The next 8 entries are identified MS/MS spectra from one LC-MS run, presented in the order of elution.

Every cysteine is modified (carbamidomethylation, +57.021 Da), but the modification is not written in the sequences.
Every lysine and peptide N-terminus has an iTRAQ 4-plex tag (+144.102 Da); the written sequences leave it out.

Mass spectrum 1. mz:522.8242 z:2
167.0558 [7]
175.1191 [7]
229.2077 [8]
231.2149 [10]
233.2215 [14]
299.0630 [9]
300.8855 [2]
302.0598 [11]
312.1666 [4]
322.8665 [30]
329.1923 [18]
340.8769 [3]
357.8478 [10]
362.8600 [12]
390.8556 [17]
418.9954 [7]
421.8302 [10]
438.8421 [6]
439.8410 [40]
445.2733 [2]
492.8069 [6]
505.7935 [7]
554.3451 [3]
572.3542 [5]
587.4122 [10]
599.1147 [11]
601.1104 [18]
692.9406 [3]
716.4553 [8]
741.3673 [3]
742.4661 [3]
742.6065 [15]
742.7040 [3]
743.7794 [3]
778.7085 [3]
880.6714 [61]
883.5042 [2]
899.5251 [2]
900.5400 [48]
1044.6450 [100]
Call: GLKEPGR
Posterior probability: 0.85
Close rivals: anything else (0.15)
Chemical formula: C40[13C]6H81N13[15N]2O12; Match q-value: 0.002; Precursor neutral mass: 1043.634 Da
Explained peaks: y1 (175.12), y3-NH3 (312.17), y3 (329.19), b3 (587.41), b4 (716.46), precursor (1044.65)

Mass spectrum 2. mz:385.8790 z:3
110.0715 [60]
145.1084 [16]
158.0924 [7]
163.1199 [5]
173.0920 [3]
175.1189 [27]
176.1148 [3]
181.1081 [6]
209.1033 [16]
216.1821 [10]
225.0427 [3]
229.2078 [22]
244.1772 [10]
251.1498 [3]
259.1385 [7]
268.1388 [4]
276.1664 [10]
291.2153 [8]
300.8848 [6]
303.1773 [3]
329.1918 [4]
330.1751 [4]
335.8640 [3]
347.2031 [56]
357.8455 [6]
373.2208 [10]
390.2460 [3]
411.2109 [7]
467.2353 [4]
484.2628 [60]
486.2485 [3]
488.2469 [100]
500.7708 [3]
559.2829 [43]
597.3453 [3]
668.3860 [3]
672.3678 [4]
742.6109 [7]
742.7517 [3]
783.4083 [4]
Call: VEDALHATR
Posterior probability: 0.99
Chemical formula: C46[13C]3H82N15[15N]O16; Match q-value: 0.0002; Precursor neutral mass: 1154.615 Da
Explained peaks: immonium H (110.07), tag ion (145.11), y1-NH3 (158.09), internal AT (173.09), y1 (175.12), internal HA-CO (181.11), internal HA (209.10), a1 (216.18), b1 (244.18), internal LH (251.15), y2-NH3 (259.14), y2 (276.17), y3-H2O (329.19), y3-NH3 (330.18), y3 (347.20), b2 (373.22), y4-NH3 (467.24), y4 (484.26), b3 (488.25), b4 (559.28), y5 (597.35), y6 (668.39), b5 (672.37), y7 (783.41)

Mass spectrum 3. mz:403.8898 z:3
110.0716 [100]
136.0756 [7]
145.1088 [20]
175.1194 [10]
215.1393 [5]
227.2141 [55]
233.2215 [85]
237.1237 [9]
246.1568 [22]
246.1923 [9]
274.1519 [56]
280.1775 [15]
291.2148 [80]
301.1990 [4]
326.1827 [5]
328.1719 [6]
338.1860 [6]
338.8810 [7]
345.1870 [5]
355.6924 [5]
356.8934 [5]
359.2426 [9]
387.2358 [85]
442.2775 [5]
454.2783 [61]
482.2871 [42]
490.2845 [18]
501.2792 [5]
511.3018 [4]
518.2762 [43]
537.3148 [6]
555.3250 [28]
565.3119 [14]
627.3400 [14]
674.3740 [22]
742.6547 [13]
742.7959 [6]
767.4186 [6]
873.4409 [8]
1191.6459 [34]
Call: ELMHTYK
Posterior probability: 0.99
Chemical formula: C49[13C]6H88N12[15N]2O14S; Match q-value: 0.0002; Precursor neutral mass: 1208.648 Da
Explained peaks: immonium H (110.07), immonium Y (136.08), tag ion (145.11), a1 (246.16), b1 (274.15), y1 (291.21), b4²⁺ (328.17), y4-NH3²⁺ (338.19), a2 (359.24), b2 (387.24), y2 (454.28), a3 (490.28), b3 (518.28), y3-H2O (537.31), y3 (555.33), y4-H2O (674.37)

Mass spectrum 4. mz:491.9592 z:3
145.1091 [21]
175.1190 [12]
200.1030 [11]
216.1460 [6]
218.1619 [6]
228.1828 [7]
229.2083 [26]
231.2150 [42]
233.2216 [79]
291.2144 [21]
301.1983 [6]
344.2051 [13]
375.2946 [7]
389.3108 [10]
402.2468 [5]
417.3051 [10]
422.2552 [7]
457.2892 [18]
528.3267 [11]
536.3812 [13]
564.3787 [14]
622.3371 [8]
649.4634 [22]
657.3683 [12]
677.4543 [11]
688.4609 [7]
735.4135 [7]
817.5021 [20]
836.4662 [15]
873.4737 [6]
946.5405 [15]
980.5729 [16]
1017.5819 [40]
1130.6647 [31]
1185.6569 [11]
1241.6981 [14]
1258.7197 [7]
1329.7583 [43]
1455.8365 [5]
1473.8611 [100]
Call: AQLAEEQLKR
Posterior probability: 0.99
Chemical formula: C58[13C]6H112N18[15N]2O19; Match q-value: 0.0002; Precursor neutral mass: 1472.856 Da
Explained peaks: tag ion (145.11), y1 (175.12), b1 (216.15), b2 (344.21), b3 (457.29), b4 (528.33), b5 (657.37), y4 (688.46), y5 (817.50), y6 (946.54), y7 (1017.58), y8 (1130.66), y9-NH3 (1241.70), y9 (1258.72), precursor (1473.86)

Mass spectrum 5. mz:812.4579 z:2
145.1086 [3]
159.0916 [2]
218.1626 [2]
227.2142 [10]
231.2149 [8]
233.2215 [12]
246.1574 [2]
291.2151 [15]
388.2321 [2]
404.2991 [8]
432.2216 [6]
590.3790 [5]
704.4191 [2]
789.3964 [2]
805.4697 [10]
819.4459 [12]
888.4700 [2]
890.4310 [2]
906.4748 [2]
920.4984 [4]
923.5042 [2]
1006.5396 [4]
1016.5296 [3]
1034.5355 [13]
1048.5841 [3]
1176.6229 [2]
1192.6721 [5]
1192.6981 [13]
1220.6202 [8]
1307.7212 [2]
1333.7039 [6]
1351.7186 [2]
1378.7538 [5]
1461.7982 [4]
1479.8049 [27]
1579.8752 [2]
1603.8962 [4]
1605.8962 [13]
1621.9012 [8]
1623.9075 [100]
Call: TADKDSQWLK
Posterior probability: 0.99
Chemical formula: C64[13C]9H118N17[15N]3O21; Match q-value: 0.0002; Precursor neutral mass: 1622.901 Da
Explained peaks: tag ion (145.11), immonium W (159.09), a1 (218.16), b1 (246.16), y1 (291.22), y2 (404.30), b3 (432.22), y3 (590.38), b4 (704.42), y5 (805.47), b5 (819.45), b6-H2O (888.47), b6 (906.47), y6 (920.50), a7 (1006.54), b7-H2O (1016.53), b7 (1034.54), y7 (1192.70), b8 (1220.62), y8 (1307.72), b9 (1333.70), y9 (1378.75), precursor (1623.91)

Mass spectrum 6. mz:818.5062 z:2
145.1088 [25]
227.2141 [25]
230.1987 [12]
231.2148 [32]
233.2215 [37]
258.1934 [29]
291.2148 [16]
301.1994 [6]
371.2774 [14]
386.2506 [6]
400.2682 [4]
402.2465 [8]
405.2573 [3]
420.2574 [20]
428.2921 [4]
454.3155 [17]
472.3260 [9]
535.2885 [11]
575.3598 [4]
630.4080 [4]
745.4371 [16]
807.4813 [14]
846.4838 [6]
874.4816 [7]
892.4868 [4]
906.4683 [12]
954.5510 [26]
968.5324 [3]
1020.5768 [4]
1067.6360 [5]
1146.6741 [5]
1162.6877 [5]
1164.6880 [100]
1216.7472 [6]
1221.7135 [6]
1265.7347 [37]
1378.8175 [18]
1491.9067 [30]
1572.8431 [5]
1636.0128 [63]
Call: LITPIFKDEK
Posterior probability: 0.99
Chemical formula: C69[13C]9H130N15[15N]3O19; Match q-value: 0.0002; Precursor neutral mass: 1634.998 Da
Explained peaks: tag ion (145.11), a1 (230.20), b1 (258.19), y1 (291.21), b2 (371.28), y2-H2O (402.25), y2 (420.26), b3-H2O (454.32), b3 (472.33), y3 (535.29), internal PIFK (630.41), internal PIFKD (745.44), y4 (807.48), internal PIFKDE (874.48), y5 (954.55), y6 (1067.64), y7-H2O (1146.67), y7 (1164.69), b8 (1216.75), y8 (1265.73), y9 (1378.82), precursor (1636.01)

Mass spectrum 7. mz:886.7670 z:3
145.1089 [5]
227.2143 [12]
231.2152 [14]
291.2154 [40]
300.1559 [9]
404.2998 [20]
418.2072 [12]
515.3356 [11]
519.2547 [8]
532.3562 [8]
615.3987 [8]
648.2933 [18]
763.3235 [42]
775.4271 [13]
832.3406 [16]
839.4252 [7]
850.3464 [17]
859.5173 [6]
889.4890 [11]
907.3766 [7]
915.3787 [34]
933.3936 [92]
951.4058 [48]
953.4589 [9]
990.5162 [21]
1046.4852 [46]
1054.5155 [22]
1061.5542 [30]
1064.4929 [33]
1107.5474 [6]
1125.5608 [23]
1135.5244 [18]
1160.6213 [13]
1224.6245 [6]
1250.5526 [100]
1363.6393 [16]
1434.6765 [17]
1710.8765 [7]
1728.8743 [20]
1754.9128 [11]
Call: SGETEDSTIADLAVATNCM[+15.9949]QIK
Posterior probability: 0.99
Chemical formula: C103[13C]6H184N28[15N]2O42S2; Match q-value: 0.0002; Precursor neutral mass: 2657.279 Da
Explained peaks: tag ion (145.11), y1 (291.22), internal IAD (300.16), y2 (404.30), b3 (418.21), y3-NH3 (515.34), b4 (519.25), y3 (532.36), y4-CH4SO (615.40), b5 (648.29), b6 (763.32), y5-CH4SO (775.43), b7-H2O (832.34), y5 (839.43), b8-H2O (933.39), b8 (951.41), y6 (953.46), y7-CH4SO (990.52), b9-H2O (1046.49), y7 (1054.52), y8-CH4SO (1061.55), b9 (1064.49), y8-H2O (1107.55), y8 (1125.56), b10 (1135.52), y9-CH4SO (1160.62), y9 (1224.62), b11 (1250.55), b12 (1363.64), b13 (1434.68)

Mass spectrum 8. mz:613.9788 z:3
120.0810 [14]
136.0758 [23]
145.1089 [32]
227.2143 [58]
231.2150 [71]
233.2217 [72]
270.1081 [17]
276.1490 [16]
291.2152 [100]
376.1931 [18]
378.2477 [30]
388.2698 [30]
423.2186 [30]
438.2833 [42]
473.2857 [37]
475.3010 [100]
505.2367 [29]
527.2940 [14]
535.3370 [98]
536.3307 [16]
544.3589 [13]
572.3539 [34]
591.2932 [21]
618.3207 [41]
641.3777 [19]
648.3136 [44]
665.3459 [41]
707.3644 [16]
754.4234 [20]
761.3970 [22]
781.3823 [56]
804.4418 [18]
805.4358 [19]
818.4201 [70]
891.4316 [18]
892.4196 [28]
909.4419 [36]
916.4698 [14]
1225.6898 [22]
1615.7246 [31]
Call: AM[+15.9949]LDGLGIQYIENSR
Posterior probability: 0.90
Chemical formula: C76[13C]3H130N21[15N]O26S; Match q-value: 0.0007; Precursor neutral mass: 1838.915 Da
Explained peaks: immonium Y (136.08), tag ion (145.11), y3 (376.19), y4 (505.24), b4-CH4SO (527.29), b4 (591.29), y5 (618.32), b5 (648.31), b7-CH4SO (754.42), b6 (761.40), y6 (781.38), b7 (818.42), y7-H2O (891.43), y7-NH3 (892.42), y7 (909.44)

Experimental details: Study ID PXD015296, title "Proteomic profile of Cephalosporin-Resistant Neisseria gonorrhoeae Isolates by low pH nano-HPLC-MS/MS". The sample was sourced from Neisseria gonorrhoeae. Sample details: material: cells; medium: GC agar; time: 20 h growth; extract: whole-cell lysate, tryptic peptides; itraq channels: reference strain ATCC 49226 (114) and three cephalosporin-resistant clinical isolates (115, 116, 117). The protease here was trypsin. Instrument used: Q Exactive.